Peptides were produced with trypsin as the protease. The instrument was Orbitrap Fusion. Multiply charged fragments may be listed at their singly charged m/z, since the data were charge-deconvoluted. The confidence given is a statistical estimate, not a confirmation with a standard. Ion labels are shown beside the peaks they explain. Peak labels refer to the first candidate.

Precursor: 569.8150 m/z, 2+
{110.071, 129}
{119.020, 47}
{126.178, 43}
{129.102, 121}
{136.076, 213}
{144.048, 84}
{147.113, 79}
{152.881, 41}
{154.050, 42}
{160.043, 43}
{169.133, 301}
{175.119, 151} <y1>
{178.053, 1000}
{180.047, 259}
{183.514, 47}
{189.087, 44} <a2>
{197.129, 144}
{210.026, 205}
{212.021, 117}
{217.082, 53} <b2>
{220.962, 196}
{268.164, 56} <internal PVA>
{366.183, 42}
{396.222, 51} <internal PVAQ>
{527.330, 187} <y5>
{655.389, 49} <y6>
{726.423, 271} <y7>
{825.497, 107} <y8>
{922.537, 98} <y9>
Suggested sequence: SEPVAQPLAAR 99%
Mods: none
Molecular formula: C49H83N15O16
Explained intensity: 25%
Bonds covered: 6 of 10
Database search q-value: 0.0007
Observed mass: 1137.615 Da